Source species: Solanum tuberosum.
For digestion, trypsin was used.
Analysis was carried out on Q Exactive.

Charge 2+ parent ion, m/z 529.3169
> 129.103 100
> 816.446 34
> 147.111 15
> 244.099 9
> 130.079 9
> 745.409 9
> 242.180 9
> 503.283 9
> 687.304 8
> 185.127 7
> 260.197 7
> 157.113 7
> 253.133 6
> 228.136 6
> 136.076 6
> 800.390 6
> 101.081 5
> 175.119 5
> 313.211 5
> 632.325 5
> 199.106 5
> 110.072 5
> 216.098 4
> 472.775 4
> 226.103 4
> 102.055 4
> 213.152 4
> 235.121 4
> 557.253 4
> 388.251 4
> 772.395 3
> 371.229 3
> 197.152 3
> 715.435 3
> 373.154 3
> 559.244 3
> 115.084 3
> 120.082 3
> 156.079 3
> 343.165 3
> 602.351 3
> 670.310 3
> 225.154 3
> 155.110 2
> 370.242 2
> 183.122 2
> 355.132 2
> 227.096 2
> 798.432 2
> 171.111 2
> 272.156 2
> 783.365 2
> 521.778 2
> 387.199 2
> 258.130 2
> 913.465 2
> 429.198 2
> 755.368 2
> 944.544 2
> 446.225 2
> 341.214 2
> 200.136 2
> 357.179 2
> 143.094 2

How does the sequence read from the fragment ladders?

For precursor m/z 529.3169 and charge 2+: neutral mass 1056.619 Da.

With water plus a proton (19.018) as the starting point, the y ladder from the C-terminus reads:
y1 147.111: +128.093 = K
y2 260.197: +113.086 = L/I
y3 388.251: +128.054 = Q
y4 503.283: +115.032 = D
y5 632.325: +129.042 = E
y6 745.409: +113.084 = L/I
y7 816.446: +71.037 = A
y8 944.544: +128.098 = K
The gap from the last y ion to the whole peptide (MH+) is 113.08, which corresponds to L/I

matched_peptide = LKALEDQLK; calculated_mass = 1056.618 Da. Telling L from I takes more than these masses.

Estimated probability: 99%
Fragment matches: immonium E = 102.055 | y1-H2O = 129.103 | y1 = 147.111 | y2 = 260.197 | int. DQL = 357.179 | y3-H2O = 370.242 | y3-NH3 = 371.229 | y3 = 388.251 | int. ALED = 429.198 | y8++ = 472.775 | y4 = 503.283 | y5 = 632.325 | y6 = 745.409 | b7 = 798.432 | y7 = 816.446 | y8 = 944.544